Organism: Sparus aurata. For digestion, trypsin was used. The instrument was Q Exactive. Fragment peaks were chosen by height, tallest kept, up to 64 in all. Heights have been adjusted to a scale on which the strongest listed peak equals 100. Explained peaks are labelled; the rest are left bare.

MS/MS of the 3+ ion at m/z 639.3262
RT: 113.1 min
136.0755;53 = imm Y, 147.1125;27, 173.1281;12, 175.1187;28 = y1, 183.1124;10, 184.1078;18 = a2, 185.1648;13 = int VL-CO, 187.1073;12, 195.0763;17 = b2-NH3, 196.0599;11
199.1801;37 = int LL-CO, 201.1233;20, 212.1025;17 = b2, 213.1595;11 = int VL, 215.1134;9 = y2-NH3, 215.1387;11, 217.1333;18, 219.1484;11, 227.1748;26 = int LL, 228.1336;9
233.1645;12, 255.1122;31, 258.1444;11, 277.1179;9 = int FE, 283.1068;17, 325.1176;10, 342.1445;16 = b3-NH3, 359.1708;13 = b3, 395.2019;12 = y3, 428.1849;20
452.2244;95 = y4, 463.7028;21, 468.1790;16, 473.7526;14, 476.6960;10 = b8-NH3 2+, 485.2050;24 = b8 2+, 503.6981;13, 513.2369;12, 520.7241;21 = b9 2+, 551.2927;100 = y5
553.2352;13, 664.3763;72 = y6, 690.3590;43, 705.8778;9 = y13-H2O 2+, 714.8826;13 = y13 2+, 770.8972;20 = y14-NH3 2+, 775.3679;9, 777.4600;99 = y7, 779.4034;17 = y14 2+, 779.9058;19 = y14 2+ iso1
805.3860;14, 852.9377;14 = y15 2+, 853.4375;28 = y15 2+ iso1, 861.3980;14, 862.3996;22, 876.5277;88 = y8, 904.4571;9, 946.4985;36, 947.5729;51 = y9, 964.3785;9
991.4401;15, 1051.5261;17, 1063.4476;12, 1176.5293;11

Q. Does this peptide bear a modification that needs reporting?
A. Nope.

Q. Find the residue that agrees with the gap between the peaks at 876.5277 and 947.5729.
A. The gap is 71.0452, which matches alanine (A), residue mass 71.0371.

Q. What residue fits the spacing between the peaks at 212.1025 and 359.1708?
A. Here the gap is 147.0683, a match for phenylalanine (F) with its residue mass of 147.0684.

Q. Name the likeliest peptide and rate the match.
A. NPFEETNHAVLLVGYGR - 99%

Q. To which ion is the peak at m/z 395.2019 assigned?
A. m/z 395.2019 is assigned as y3, that is, the last 3 residues (YGR), charge 1+.